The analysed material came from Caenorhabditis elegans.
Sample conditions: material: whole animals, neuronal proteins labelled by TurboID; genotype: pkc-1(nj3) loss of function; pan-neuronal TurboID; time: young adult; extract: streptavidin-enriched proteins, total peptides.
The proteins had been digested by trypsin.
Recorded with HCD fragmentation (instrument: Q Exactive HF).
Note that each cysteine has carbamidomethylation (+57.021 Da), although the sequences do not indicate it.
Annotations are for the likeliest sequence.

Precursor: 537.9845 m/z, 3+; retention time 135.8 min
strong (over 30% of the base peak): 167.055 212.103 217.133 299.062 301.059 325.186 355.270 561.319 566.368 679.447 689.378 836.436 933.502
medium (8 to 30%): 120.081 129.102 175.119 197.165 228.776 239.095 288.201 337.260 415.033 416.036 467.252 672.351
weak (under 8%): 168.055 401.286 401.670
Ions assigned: 120.081 Imm-F | 175.119 y1 | 212.103 internal PN | 288.201 y2 | 325.186 internal IPN | 337.260 b3-H2O | 355.270 b3 | 401.286 y3 | 467.252 y7²⁺ | 561.319 y4 | 566.368 b5 | 672.351 y5-NH3 | 679.447 b6 | 689.378 y5 | 836.436 y6 | 933.502 y7
Proposed peptide: KLIPNIPFQCLLR
Est. probability: 99%
Modified residues: only the fixed ones | Precursor error: -0.9 ppm | Bond coverage: 9 of 12 | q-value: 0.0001 | Protein match: Pyruvate carboxylase 1 (pyc-1, O17732) | Location: 628-640 | Measured neutral mass: 1610.932 Da